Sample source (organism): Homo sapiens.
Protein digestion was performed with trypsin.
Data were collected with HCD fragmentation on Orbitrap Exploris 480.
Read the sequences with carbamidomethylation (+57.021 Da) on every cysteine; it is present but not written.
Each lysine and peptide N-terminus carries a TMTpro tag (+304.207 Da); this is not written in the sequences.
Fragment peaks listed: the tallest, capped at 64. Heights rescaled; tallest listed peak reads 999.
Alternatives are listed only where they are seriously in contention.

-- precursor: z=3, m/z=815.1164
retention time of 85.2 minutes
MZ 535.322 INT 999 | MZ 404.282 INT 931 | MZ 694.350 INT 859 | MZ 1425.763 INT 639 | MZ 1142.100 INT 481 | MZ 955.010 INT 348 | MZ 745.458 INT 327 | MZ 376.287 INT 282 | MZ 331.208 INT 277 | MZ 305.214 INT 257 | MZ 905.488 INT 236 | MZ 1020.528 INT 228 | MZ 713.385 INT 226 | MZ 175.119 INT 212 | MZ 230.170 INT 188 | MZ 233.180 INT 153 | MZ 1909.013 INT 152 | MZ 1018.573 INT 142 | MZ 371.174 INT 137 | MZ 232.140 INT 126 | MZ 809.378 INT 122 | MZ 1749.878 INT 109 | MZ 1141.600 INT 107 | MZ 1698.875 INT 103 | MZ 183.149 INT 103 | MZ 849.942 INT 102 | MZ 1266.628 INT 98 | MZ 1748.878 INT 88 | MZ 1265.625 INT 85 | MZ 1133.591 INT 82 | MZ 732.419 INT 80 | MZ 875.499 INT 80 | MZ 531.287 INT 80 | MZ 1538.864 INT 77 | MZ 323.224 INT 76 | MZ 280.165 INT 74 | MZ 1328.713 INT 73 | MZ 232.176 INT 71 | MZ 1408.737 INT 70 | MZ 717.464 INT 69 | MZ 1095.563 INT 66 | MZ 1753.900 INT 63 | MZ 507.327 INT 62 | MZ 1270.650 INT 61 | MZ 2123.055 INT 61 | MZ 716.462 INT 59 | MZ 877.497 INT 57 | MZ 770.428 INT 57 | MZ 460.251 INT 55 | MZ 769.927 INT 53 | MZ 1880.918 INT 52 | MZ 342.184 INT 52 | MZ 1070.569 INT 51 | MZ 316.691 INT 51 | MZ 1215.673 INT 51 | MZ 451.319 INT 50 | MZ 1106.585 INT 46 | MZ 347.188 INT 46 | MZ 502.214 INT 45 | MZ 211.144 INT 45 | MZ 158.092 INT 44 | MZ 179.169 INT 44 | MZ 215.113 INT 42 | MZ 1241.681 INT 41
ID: VMPICLPSKDYAEVGR
Probability: 99%
Modifications: only the fixed ones
Formula: C96[13C]14H181N23[15N]4O30S2
Calculated mass: 2442.3260 Da
Error: +0.6 ppm
Matched intensity: 77%
Bonds covered: 14 of 15
Taxon: Homo sapiens
Precursor neutral mass: 2442.327 Da
Order not fixed by the main ion series: P3-I4
Labelled peaks: y1-NH3 (158.092); y1 (175.119); internal PI-CO (183.149); internal PI (211.144); y2-NH3 (215.113); y2 (232.140); cleaved tag (305.214); y3 (331.208); internal MPI (342.184); internal PIC (371.174); a1 (376.287); b1 (404.282); y4 (460.251); internal MPIC (502.214); a2 (507.327); y5 (531.287); b2 (535.322); y6 (694.350); y10²⁺ (713.385); a4 (717.464); internal PSKD (732.419); b4 (745.458); y11²⁺ (769.927); y11²⁺ iso1 (770.428); y7 (809.378); y12²⁺ (849.942); b10²⁺ (875.499); a5 (877.497); b5 (905.488); y14²⁺ (955.010); b6 (1018.573); y15²⁺ (1020.528); y8 (1241.681); y9 (1328.713); y10-NH3 (1408.737); y10 (1425.763); y12 (1698.875); y14 (1909.013)